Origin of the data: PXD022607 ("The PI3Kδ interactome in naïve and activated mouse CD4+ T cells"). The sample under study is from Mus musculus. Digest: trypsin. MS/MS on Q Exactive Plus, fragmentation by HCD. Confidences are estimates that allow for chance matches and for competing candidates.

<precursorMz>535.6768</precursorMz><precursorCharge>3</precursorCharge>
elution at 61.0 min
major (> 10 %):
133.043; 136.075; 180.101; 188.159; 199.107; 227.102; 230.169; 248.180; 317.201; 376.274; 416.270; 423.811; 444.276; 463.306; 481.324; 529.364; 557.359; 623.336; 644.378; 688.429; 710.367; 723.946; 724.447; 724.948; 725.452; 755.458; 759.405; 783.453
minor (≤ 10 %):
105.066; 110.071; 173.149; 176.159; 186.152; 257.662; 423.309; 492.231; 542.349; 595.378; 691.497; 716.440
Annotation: 376.274 [y(1) +K(+229.16)] | 423.811 [y(3)^2+ +IK(+229.16)] | 481.324 [y(4)^2+ +D] | 595.378 [y(6)^2+ +LD] | 317.201 [b(1) +(+229.16)-S] | 416.270 [b(2) +V] | 644.378 [b(4) +LD] | 759.405 [b(5) +D] | 230.169 [cleaved tag]
Top candidate: (+229.16)-SVLDDIK(+229.16)K(+229.16) (0.99)
Modified residues: a TMT 6/10/11-plex tag on the N-terminus, a TMT 6/10/11-plex tag on K7 and a TMT 6/10/11-plex tag on K8 | Calculated mass: 1604.0117 Da | Bond coverage: 5 of 7 | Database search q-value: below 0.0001 | Source protein: Transcriptional regulator ATRX (Atrx, Q61687) | Protein's organism: Mus musculus | Measured neutral mass: 1604.009 Da | Order taken from the database: L3-D4, I6-K7